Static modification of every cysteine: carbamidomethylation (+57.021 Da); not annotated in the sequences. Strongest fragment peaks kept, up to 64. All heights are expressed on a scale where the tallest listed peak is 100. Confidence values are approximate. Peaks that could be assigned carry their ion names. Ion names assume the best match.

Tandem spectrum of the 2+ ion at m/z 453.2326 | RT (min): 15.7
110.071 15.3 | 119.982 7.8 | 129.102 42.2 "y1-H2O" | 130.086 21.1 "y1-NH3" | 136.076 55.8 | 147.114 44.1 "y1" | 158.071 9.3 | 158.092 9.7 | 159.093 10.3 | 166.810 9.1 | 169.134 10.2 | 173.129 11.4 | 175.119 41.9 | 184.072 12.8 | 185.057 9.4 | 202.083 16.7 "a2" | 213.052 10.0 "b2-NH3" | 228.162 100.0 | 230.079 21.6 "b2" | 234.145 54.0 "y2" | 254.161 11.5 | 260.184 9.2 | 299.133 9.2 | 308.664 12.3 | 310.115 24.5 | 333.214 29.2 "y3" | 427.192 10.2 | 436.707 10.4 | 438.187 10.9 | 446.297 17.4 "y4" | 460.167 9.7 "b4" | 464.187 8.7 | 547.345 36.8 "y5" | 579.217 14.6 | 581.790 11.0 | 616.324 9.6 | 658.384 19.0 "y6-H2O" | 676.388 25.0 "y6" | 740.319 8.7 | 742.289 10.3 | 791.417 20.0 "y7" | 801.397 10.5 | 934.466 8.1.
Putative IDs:
* NDETLVSK [confident, 99%]
Calculated mass: 904.4502 Da; Intensity explained: 43%; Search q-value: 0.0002; Species: Equus caballus; Measured neutral mass: 904.451 Da; Residues the ladder does not order: none

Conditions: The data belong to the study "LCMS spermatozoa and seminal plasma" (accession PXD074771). Species of origin: Equus caballus. Protease used: trypsin. Instrument: Q Exactive HF, HCD.